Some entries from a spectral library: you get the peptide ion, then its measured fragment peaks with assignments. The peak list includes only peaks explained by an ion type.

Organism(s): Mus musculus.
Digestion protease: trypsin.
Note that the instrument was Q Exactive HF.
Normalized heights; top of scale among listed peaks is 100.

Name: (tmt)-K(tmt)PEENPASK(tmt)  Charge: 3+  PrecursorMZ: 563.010
102.056 24 imm E
230.170 100 cleaved tag
294.218 11 b1++
376.276 97 y1+
407.266 9 b3++
463.308 31 y2+
471.789 8 b4++
528.809 16 b5++
534.347 14 y3+
559.434 7 a1+
587.429 18 b1+
631.399 34 y4+
1100.578 12 y8+
Confidence: 90%

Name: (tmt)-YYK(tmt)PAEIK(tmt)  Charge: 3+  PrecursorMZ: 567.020
136.076 4 imm Y
230.171 100 cleaved tag
298.140 4 int. PAE
365.239 7 a1+
376.276 23 y1+
393.234 13 b1+
457.282 4 b3++
489.360 7 y2+
528.301 3 a2+
541.325 2 b5++
556.297 7 b2+
572.383 2 y6++
605.848 6 b6++
618.406 4 y3+
653.911 2 y7++
689.440 4 y4+
786.494 24 y5+
Confidence: 99%